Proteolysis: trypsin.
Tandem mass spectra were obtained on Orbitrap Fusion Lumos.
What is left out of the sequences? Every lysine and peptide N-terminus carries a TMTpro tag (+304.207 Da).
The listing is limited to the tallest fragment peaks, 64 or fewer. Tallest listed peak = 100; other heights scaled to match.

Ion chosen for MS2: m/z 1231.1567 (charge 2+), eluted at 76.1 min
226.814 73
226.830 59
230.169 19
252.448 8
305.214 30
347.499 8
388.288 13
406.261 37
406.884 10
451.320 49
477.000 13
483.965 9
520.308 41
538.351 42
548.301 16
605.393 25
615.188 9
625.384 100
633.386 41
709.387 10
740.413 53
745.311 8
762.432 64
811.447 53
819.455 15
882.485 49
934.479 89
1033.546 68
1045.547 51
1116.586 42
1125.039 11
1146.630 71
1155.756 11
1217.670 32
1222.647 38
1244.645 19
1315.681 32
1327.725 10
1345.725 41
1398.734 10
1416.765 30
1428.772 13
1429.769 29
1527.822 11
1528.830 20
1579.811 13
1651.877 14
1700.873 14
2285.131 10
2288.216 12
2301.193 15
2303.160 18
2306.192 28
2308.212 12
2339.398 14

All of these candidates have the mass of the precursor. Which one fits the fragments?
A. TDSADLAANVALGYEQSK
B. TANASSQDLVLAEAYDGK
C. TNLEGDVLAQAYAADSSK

Choose C, TNLEGDVLAQAYAADSSK. Matched ions (b and y): 3 for A, 2 for B and 23 for C.

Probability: 0.99
Assignments: 305.214 = whole tag; 406.261 = b1; 451.320 = y1; 520.308 = b2; 538.351 = y2; 605.393 = a3; 625.384 = y3; 633.386 = b3; 740.413 = y4; 762.432 = b4; 811.447 = y5; 819.455 = b5; 882.485 = y6; 934.479 = b6; 1033.546 = b7; 1045.547 = y7; 1116.586 = y8; 1146.630 = b8; 1217.670 = b9; 1222.647 = parent-NH3++; 1244.645 = y9; 1315.681 = y10; 1327.725 = b10-H2O; 1345.725 = b10; 1416.765 = b11; 1428.772 = y11; 1527.822 = y12